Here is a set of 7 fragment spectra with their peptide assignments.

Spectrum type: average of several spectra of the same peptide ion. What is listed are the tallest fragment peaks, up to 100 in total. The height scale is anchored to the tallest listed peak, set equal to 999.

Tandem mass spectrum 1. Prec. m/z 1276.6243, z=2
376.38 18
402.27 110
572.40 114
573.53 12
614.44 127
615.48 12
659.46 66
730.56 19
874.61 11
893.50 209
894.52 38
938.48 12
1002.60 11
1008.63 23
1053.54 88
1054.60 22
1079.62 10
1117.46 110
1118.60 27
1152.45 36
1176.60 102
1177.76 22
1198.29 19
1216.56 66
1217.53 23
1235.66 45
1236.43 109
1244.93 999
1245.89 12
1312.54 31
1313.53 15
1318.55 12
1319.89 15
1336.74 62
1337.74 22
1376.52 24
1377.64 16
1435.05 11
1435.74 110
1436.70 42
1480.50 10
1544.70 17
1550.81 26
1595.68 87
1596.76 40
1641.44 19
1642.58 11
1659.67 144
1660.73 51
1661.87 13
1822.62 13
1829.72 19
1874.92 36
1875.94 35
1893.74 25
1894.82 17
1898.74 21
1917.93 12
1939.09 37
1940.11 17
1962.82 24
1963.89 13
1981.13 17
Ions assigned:
m/z 402.27: b2
m/z 572.40: y3
m/z 573.53: y3 M+1
m/z 614.44: b4
m/z 615.48: b4 M+1
m/z 659.46: y4
m/z 893.50: y6
m/z 894.52: y6 M+1
m/z 1008.63: y7
m/z 1079.62: y8
m/z 1117.46: b8
m/z 1118.60: b8 M+1
m/z 1176.60: y9
m/z 1177.76: y9 M+1
m/z 1216.56: b9
m/z 1217.53: b9 M+1
m/z 1336.74: y10
m/z 1337.74: y10 M+1
m/z 1376.52: b10
m/z 1377.64: b10 M+1
m/z 1435.74: y11
m/z 1436.70: y11 M+1
m/z 1544.70: b12
m/z 1550.81: y12
m/z 1659.67: b13
m/z 1893.74: b15
m/z 1894.82: b15 M+1
m/z 1939.09: y15
m/z 1940.11: y15 M+1
m/z 1962.82: b16-H2O
Proposed peptide: [TMT6plex]-GDPDM[Oxidation]LQDVC[Carbamidomethyl]PADYASPVK[TMT6plex] (0.99)
Modified residues: a TMT 6/10/11-plex tag on the N-terminus, oxidation on M5, carbamidomethylation on C10 and a TMT 6/10/11-plex tag on K19 | Share of listed intensity explained: 47%

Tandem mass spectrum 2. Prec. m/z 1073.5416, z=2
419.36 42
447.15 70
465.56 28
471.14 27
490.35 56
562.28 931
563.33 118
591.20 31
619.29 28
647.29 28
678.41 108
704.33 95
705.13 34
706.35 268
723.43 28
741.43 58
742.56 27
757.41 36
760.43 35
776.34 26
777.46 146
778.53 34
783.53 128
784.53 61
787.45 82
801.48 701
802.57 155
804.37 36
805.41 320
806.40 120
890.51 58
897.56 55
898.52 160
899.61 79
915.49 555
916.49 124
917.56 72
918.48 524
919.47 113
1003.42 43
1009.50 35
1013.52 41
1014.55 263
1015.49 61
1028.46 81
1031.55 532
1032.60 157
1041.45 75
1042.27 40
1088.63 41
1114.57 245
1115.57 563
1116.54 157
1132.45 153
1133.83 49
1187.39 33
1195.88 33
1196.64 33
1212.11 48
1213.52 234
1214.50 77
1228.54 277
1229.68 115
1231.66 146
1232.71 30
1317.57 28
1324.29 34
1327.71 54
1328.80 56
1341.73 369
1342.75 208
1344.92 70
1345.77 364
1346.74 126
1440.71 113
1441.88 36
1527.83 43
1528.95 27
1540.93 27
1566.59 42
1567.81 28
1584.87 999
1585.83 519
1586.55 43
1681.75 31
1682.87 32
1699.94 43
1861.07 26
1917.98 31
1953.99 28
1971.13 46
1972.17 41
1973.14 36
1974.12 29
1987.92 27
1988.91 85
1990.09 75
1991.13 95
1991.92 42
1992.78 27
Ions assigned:
m/z 419.36: a2
m/z 447.15: b2
m/z 562.28: b3
m/z 563.33: b3 M+1
m/z 619.29: b4
m/z 647.29: y6
m/z 678.41: a5
m/z 704.33: y7
m/z 705.13: y7 M+1
m/z 706.35: b5
m/z 777.46: a6
m/z 787.45: b6-H2O
m/z 801.48: y8
m/z 802.57: y8 M+1
m/z 805.41: b6
m/z 806.40: b6 M+1
m/z 890.51: a7
m/z 898.52: y9-NH3
m/z 899.61: y9-NH3 M+1
m/z 915.49: y9
m/z 916.49: y9 M+1
m/z 918.48: b7
m/z 919.47: b7 M+1
m/z 1013.52: b8-H2O
m/z 1014.55: y10
m/z 1015.49: y10 M+1
m/z 1031.55: b8
m/z 1032.60: b8 M+1
m/z 1114.57: b9-H2O
m/z 1115.57: y11
m/z 1116.54: y11 M+1
m/z 1228.54: y12
m/z 1229.68: y12 M+1
m/z 1231.66: b10
m/z 1232.71: b10 M+1
m/z 1327.71: b11-H2O
m/z 1328.80: b11-NH3
m/z 1341.73: y13
m/z 1342.75: y13 M+1
m/z 1345.77: b11
m/z 1346.74: b11 M+1
m/z 1440.71: y14
m/z 1441.88: y14 M+1
m/z 1527.83: y15
m/z 1528.95: y15 M+1
m/z 1584.87: y16
m/z 1585.83: y16 M+1
m/z 1699.94: y17
m/z 1953.99: b18-H2O
Proposed peptide: [TMT6plex]-GC[Carbamidomethyl]DGSVLLTVNPGGGQTER (0.99)
Modified residues: a TMT 6/10/11-plex tag on the N-terminus and carbamidomethylation on C2 | Share of listed intensity explained: 80% | From protein: Peroxidase 1 (PER1, A5H8G4) | Protein's organism: Zea mays

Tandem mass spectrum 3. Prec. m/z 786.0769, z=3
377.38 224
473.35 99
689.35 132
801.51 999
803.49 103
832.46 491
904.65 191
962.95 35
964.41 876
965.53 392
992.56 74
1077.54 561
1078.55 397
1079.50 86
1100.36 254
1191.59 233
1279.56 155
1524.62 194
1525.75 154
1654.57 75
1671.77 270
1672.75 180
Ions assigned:
m/z 473.35: y2-H2O
m/z 801.51: b5
m/z 832.46: y5
m/z 904.65: b13^2
m/z 964.41: b6
m/z 965.53: b6 M+1
m/z 1077.54: b7
m/z 1078.55: b7 M+1
m/z 1191.59: b8
m/z 1279.56: y9
m/z 1524.62: b11
m/z 1525.75: b11 M+1
m/z 1671.77: b12
m/z 1672.75: b12 M+1
Proposed peptide: [TMT6plex]-MVNNIYLNFDAFHGDK[TMT6plex] (0.90)
Modified residues: a TMT 6/10/11-plex tag on the N-terminus and a TMT 6/10/11-plex tag on K16 | Share of listed intensity explained: 84%

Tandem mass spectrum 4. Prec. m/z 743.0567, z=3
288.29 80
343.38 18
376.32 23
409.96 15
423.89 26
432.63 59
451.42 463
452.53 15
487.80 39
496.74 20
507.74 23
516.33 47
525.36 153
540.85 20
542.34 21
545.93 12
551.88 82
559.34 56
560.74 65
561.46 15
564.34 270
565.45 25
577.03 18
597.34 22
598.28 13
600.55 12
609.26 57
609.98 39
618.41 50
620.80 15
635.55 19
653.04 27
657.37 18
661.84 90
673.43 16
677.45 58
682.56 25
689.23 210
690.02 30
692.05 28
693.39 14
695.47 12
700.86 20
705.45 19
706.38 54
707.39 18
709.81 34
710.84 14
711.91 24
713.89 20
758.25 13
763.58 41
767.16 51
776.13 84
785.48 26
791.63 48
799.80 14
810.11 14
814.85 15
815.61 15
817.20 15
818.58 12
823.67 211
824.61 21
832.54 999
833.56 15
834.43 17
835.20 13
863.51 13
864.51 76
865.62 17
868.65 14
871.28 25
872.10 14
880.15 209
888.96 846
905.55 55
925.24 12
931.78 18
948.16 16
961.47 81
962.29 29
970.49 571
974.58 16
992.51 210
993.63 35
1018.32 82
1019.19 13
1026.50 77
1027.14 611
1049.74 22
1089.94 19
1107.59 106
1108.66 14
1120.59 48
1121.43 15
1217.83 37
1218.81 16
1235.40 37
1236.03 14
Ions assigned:
m/z 288.29: y2
m/z 451.42: y3
m/z 452.53: y3 M+1
m/z 525.36: b8^2
m/z 551.88: b9-H2O^2
m/z 559.34: b3
m/z 564.34: y4
m/z 565.45: y4 M+1
m/z 661.84: b11^2
m/z 677.45: y5
m/z 682.56: y12^2
m/z 706.38: b4
m/z 707.39: b4 M+1
m/z 709.81: b12-H2O^2
m/z 763.58: b5
m/z 776.13: b13^2
m/z 791.63: y6
m/z 823.67: b14-H2O^2
m/z 832.54: b14^2
m/z 864.51: b6
m/z 865.62: b6 M+1
m/z 880.15: b15-H2O^2
m/z 888.96: b15^2
m/z 905.55: y7
m/z 961.47: b16-H2O^2
m/z 970.49: b16^2
m/z 992.51: b7 or y8
m/z 1018.32: b17-H2O^2
m/z 1027.14: b17^2
m/z 1107.59: y9
m/z 1108.66: y9 M+1
m/z 1120.59: b9
m/z 1121.43: b9 M+1
Proposed peptide: [TMT6plex]-LTDFGTQGADSNNILYLR (0.99)
Modified residues: a TMT 6/10/11-plex tag on the N-terminus | Share of listed intensity explained: 77%

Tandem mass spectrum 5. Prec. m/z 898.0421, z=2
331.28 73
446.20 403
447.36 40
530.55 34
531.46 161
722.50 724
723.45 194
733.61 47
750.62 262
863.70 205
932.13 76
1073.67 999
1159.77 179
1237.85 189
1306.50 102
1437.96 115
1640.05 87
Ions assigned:
m/z 331.28: a1
m/z 446.20: b2
m/z 447.36: b2 M+1
m/z 531.46: a3
m/z 722.50: b4
m/z 723.45: b4 M+1
m/z 733.61: y4-NH3
m/z 750.62: y4
m/z 863.70: y5
m/z 1073.67: y7
m/z 1159.77: b8
m/z 1306.50: b9
Proposed peptide: [TMT6plex]-ESLYPLLNFLK[TMT6plex] (0.99)
Modified residues: a TMT 6/10/11-plex tag on the N-terminus and a TMT 6/10/11-plex tag on K11 | Share of listed intensity explained: 87% | From protein: Sucrose synthase 1 (SH-1, P04712) | Protein's organism: Zea mays

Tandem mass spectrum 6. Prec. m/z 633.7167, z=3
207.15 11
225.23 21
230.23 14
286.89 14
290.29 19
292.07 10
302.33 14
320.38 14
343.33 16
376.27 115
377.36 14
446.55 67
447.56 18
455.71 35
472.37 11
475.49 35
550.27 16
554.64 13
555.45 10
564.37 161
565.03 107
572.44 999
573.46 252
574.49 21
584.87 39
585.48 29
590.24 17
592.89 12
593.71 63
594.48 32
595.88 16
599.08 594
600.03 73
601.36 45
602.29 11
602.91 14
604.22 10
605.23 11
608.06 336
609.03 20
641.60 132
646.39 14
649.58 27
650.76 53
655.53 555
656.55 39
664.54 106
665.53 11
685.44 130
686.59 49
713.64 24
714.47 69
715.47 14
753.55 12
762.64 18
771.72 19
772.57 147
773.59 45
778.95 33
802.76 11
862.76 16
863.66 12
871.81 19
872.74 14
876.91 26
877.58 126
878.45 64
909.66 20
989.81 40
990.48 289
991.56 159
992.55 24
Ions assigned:
m/z 376.27: y1
m/z 377.36: y1 M+1
m/z 475.49: y2
m/z 564.37: b7^2
m/z 572.44: y3
m/z 573.46: y3 M+1
m/z 599.08: b8-H2O^2
m/z 601.36: b3
m/z 602.29: b3 M+1
m/z 608.06: b8^2
m/z 655.53: b9-H2O^2
m/z 664.54: b9^2
m/z 685.44: y4
m/z 686.59: y4 M+1
m/z 772.57: y5
m/z 773.59: y5 M+1
m/z 778.95: y11^2
m/z 877.58: b5
m/z 878.45: b5 M+1
m/z 990.48: b6
m/z 991.56: b6 M+1
Proposed peptide: [TMT6plex]-IEEIYLHSLPVK[TMT6plex] (0.99)
Modified residues: a TMT 6/10/11-plex tag on the N-terminus and a TMT 6/10/11-plex tag on K12 | Share of listed intensity explained: 76%

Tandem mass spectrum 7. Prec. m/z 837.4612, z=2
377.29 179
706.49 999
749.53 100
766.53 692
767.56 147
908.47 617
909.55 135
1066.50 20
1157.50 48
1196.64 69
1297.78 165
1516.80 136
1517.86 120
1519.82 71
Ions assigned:
m/z 377.29: b1
m/z 706.49: b4
m/z 749.53: y4-NH3
m/z 766.53: y4
m/z 767.56: y4 M+1
m/z 908.47: b6
m/z 909.55: b6 M+1
m/z 1066.50: y7-NH3
m/z 1157.50: a8
m/z 1196.64: y8
m/z 1297.78: y9
Proposed peptide: [TMT6plex]-FTLDSDNYIK[TMT6plex] (0.90)
Modified residues: a TMT 6/10/11-plex tag on the N-terminus and a TMT 6/10/11-plex tag on K10 | Share of listed intensity explained: 91%

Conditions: organism=Zea mays. How were the ions fragmented? By CID. Low-resolution MS/MS; allow 0.5 m/z on fragment masses.